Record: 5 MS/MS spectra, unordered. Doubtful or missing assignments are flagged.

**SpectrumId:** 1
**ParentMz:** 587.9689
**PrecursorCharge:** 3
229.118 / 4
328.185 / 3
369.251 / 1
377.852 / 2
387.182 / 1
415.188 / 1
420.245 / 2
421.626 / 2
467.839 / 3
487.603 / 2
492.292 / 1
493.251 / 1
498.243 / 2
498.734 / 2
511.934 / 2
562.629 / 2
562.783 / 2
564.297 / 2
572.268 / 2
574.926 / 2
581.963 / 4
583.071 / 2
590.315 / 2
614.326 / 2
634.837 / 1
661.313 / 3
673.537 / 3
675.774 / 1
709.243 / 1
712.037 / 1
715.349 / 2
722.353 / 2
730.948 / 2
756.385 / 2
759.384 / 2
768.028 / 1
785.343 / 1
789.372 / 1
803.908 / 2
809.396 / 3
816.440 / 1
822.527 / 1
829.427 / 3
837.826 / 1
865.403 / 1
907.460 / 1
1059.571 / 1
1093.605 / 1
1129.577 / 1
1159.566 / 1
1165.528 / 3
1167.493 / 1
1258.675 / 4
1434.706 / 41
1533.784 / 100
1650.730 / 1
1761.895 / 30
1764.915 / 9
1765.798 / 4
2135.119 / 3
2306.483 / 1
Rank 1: not identified

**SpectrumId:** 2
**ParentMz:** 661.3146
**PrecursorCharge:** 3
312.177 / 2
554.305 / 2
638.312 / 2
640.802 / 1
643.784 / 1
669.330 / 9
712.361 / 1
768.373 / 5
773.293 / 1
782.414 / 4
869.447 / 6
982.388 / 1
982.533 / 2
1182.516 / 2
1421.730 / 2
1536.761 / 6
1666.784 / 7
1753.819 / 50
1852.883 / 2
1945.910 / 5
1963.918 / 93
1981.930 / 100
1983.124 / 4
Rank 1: EVSMDDHK[+58.0055]LSLDELHR
Probability correct: 0.70
Fragment ions:
- 312.177: y(2)
- 554.305: y(4)
- 669.330: y(5)
- 768.373: y(12)++
- 782.414: y(6)
- 869.447: y(7)
- 982.388: b(8)-H2O
- 982.533: y(8)
- 1182.516: b(10)-H2O
- 1666.784: y(13)
- 1753.819: y(14)
- 1852.883: y(15)
- 1981.930: parent

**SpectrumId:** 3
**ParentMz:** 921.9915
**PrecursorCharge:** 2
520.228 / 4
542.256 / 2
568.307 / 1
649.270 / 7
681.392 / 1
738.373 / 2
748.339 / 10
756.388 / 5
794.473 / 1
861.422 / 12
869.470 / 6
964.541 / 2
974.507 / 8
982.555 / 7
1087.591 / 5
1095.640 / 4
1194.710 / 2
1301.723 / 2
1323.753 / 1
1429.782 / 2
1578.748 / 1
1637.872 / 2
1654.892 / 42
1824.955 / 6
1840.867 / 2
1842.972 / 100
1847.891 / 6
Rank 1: TSPQQK[+86.0368]LIIVEGC[+57.0215]QR
Probability correct: 0.90
Fragment ions:
- 520.228: y(4)
- 542.256: b(5)
- 568.307: internal-PQQK[+86.0368]
- 649.270: y(5)
- 681.392: internal-PQQK[+86.0368]L
- 738.373: b(6)-H2O
- 748.339: y(6)
- 756.388: b(6)
- 794.473: internal-PQQK[+86.0368]LI
- 861.422: y(7)
- 869.470: b(7)
- 964.541: b(8)-H2O
- 974.507: y(8)
- 982.555: b(8)
- 1087.591: y(9)
- 1095.640: b(9)
- 1194.710: b(10)
- 1301.723: y(10)
- 1323.753: b(11)
- 1429.782: y(11)
- 1637.872: y(13)-NH3
- 1654.892: y(13)
- 1842.972: parent

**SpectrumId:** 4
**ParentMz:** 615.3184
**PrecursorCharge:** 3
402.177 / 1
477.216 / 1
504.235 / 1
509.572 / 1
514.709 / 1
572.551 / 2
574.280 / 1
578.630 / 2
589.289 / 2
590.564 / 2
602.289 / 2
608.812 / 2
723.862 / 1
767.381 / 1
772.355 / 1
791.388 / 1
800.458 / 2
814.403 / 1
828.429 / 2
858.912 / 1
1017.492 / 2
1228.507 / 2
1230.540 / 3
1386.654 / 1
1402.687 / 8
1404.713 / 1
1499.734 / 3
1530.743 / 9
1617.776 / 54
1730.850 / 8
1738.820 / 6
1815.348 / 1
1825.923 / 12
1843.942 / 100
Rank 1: ILSQWKPEDSKDPTK[+72.0211]
Probability correct: 0.20
Not ruled out: ILSQWKPEDSK[+72.0211]DPTK (confidence 0.15)
Positional isomers that this scan does not fully resolve.
Fragment ions for the leading candidate:
- 402.177: internal-SQW
- 608.812: y(10)++
- 1402.687: y(11)
- 1530.743: y(12)
- 1617.776: y(13)
- 1730.850: y(14)
- 1843.942: parent

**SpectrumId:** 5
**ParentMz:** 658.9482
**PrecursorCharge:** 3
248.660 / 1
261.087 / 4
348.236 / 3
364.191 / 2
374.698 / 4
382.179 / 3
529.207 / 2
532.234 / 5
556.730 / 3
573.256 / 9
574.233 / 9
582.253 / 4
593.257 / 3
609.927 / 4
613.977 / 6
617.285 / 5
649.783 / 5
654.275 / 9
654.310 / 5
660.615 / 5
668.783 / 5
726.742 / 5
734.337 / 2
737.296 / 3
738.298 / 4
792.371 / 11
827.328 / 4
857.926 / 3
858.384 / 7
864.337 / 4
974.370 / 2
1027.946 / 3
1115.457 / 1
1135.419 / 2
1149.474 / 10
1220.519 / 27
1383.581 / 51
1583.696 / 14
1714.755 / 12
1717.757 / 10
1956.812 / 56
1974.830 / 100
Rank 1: EMMK[+72.0211]YASDSHTC[+57.0215]VDTK
Probability correct: 0.40
Fragment ions:
- 261.087: b(2)
- 574.233: b(4)-H2O
- 737.296: b(5)-H2O
- 738.298: b(5)-NH3
- 864.337: b(14)++
- 1115.457: b(9)
- 1149.474: y(10)
- 1220.519: y(11)
- 1383.581: y(12)
- 1583.696: y(13)
- 1714.755: y(14)
- 1974.830: parent

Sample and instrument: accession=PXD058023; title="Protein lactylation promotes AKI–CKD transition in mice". Sample from Mus musculus. The protein sample was treated with trypsin for digestion. The experiment used timsTOF Pro as its mass spectrometer. Processing: isotope clusters collapsed and converted to charge 1; other peaks left as measured.